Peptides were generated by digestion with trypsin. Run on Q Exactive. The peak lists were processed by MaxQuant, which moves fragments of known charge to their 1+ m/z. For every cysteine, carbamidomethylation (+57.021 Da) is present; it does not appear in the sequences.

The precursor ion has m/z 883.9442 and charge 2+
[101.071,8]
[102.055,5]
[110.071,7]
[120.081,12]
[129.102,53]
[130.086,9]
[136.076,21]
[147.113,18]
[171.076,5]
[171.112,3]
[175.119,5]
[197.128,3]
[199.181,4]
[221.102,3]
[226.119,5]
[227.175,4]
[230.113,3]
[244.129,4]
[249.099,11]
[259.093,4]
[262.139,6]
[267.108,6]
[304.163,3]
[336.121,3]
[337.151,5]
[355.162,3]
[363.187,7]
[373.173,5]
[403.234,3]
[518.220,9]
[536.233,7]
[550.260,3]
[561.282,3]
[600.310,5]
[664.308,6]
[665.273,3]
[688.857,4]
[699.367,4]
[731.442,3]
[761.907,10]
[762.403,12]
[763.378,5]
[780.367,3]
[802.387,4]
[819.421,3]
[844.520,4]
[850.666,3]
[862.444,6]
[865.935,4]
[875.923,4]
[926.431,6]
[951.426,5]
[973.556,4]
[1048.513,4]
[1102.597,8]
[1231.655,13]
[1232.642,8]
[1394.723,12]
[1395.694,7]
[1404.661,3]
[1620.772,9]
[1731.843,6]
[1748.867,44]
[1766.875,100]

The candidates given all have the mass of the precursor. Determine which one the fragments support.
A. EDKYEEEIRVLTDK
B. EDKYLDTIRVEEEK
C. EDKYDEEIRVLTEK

A fits best. Matched b and y ions per candidate: 15 for A, 8 for B and 8 for C.

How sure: almost certain
Fragment annotation: 102.055 (a1), 129.102 (y1-H2O), 130.086 (y1-NH3), 136.076 (imm. Y), 147.113 (y1), 244.129 (y2-H2O), 262.139 (y2), 355.162 (b3-H2O), 363.187 (y3), 373.173 (b3), 518.220 (b4-H2O), 536.233 (b4), 665.273 (b5), 688.857 (y11-H2O++), 731.442 (y6), 761.907 (y12++), 762.403 (y12++ 13C), 802.387 (b13-NH3++), 819.421 (y13++), 844.520 (y7), 973.556 (y8), 1102.597 (y9), 1231.655 (y10), 1394.723 (y11), 1620.772 (b13), 1766.875 (precursor)